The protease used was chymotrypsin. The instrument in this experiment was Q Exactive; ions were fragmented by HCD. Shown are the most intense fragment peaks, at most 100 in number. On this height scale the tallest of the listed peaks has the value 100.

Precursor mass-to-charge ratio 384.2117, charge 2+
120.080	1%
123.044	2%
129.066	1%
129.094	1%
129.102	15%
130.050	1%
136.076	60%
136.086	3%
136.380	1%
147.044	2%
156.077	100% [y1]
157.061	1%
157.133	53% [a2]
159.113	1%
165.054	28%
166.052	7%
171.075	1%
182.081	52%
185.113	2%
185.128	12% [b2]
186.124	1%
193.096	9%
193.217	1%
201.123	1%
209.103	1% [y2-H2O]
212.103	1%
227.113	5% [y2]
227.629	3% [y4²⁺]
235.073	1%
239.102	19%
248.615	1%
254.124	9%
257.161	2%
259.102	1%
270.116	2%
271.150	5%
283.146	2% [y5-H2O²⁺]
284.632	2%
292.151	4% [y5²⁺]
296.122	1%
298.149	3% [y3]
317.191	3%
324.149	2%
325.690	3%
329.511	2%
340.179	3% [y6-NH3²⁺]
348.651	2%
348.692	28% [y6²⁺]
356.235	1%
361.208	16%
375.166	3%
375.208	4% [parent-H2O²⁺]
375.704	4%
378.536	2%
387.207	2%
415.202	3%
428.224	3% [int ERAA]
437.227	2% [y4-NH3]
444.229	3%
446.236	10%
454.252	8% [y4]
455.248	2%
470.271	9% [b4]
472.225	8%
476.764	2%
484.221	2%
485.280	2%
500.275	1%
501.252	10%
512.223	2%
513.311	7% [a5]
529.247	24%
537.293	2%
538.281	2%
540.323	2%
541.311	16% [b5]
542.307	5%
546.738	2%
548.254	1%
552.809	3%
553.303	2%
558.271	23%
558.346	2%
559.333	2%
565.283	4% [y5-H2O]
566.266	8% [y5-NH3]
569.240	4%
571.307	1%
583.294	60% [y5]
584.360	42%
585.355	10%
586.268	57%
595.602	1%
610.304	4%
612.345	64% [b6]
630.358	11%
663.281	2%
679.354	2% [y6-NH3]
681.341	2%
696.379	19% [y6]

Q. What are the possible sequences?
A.
1. ALERAAH | 99%